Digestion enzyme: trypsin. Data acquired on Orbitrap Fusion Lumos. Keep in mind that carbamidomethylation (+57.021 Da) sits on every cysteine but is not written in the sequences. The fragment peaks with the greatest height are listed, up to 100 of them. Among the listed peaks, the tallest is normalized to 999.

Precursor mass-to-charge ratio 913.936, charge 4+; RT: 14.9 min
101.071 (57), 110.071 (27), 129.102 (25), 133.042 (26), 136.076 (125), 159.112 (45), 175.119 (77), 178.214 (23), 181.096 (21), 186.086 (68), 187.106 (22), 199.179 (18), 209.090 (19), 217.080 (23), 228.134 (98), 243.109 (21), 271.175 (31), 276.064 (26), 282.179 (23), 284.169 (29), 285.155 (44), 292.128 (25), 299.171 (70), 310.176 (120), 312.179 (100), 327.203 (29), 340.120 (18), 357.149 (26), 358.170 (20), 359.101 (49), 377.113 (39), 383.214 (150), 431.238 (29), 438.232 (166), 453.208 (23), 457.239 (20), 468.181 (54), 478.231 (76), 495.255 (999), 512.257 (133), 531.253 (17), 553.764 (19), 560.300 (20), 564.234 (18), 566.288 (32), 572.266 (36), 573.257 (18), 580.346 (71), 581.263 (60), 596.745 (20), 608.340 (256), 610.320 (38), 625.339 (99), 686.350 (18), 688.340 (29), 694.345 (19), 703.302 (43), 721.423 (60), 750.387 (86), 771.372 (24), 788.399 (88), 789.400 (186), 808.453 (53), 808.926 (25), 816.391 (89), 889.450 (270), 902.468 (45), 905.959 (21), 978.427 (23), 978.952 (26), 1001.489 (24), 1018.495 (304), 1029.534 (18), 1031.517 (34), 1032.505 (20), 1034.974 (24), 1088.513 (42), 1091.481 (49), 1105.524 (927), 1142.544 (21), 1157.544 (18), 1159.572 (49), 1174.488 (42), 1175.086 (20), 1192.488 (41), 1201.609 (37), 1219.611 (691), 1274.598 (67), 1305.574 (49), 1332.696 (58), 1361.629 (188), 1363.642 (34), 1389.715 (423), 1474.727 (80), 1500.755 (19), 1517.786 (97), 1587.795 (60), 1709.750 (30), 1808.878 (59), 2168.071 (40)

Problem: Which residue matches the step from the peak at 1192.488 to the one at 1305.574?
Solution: The match is leucine or isoleucine (L/I): gap 113.086, residue mass 113.084.

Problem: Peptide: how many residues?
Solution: The peptide has 31 residues.

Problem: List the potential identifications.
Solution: NKDVDMLCDTLYQGGNQLLLSDQELTEQFHK (99%)

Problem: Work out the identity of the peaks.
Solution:
1361.629: y11
789.400: y6
136.076: imm Y
816.391: b7
788.399: a7
1474.727: y12
1274.598: y10
1587.795: y13
101.071: imm Q
1159.572: y9
1305.574: b11
902.468: y7
703.302: b6
1174.488: b10-H2O
1192.488: b10
2168.071: y19-NH3
610.320: y15+++
572.266: b5
1031.517: y8
431.238: y3
284.169: y2
688.340: y5
110.071: imm H
133.042: imm C(cam)
129.102: y1-H2O
771.372: y6-H2O
187.106: y4+++
1142.544: y9-NH3
905.959: y15-H2O++
596.745: b10++
457.239: b4
358.170: b3
686.350: y18+++

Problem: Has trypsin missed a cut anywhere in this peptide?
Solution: Yes; the enzyme missed 1, after K2.